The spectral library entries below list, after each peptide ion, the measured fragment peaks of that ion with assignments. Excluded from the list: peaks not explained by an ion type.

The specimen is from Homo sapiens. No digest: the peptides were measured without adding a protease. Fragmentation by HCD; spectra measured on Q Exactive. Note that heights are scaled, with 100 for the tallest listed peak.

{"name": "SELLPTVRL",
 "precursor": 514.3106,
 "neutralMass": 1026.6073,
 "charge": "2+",
 "peak_list": {"72.081": [9, "imm(V)"],"74.061": [3, "imm(T)"],"86.097": [65, "imm(L/I)"],"102.055": [4, "imm(E)"],"132.102": [14, "y1+"],"189.087": [16, "a2+"],"217.082": [50, "b2+"],"293.189": [11, "y5++"],"302.170": [3, "a3+"],"330.166": [49, "b3+"],"443.249": [3, "b4+"],"585.372": [100, "y5+"],"698.455": [18, "y6+"],"811.539": [18, "y7+"]}}
Posterior probability: 99%

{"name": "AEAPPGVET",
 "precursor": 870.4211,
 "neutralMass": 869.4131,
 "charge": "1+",
 "peak_list": {"70.066": [2, "imm(P)"],"169.097": [2, "internal AP"],"201.087": [1, "b2+"],"252.134": [2, "internal PPG"],"272.124": [3, "b3+"],"323.171": [1, "internal APPG"],"351.202": [5, "internal PPGV"],"369.176": [3, "b4+"],"383.190": [1, "internal PGVE"],"480.245": [7, "internal PPGVE"],"502.250": [8, "y5+"],"523.245": [2, "b6+"],"581.291": [2, "y6-H2O+"],"594.324": [4, "a7+"],"599.304": [100, "y6+"],"622.319": [19, "b7+"],"652.330": [1, "y7-H2O+"],"670.340": [12, "y7+"],"751.361": [5, "b8+"],"852.410": [2, "precursor-H2O+"]}}
Posterior probability: 99%

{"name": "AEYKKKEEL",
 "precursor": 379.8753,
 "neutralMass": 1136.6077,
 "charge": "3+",
 "peak_list": {"84.045": [11, "imm(E-H2O)"],"84.081": [25, "imm(K-NH3)"],"86.097": [100, "imm(L/I)"],"102.055": [35, "imm(E)"],"132.102": [43, "y1+"],"136.076": [31, "imm(Y)"],"173.092": [87, "a2+"],"201.087": [36, "b2+"],"243.134": [14, "y2-H2O+"],"257.198": [6, "internal KK"],"292.166": [12, "internal YK"],"387.741": [10, "y6++"],"460.267": [15, "y7-H2O++"],"460.763": [10, "y7-NH3++"],"469.272": [96, "y7++"],"503.765": [14, "b8++"],"518.282": [12, "y4+"],"524.788": [93, "y8-H2O++"],"533.792": [37, "y8++"],"646.376": [32, "y5+"],"774.475": [11, "y6+"]}}
Posterior probability: 99%

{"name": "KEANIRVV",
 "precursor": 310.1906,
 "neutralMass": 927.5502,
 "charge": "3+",
 "peak_list": {"72.081": [100, "imm(V)"],"84.045": [5, "imm(E-H2O)"],"84.081": [44, "imm(K-NH3)"],"86.097": [73, "imm(L/I)"],"87.056": [9, "imm(N)"],"112.087": [5, "imm(R-NH3)"],"118.086": [22, "y1+"],"217.154": [8, "y2+"],"240.134": [10, "b2-H2O+"],"329.182": [10, "b3+"],"348.195": [42, "b6-NH3++"],"356.708": [21, "b6++"],"373.256": [49, "y3+"],"397.729": [9, "b7-NH3++"],"426.198": [17, "b4-NH3+"],"443.224": [6, "b4+"],"486.340": [14, "y4+"]}}
Posterior probability: 99%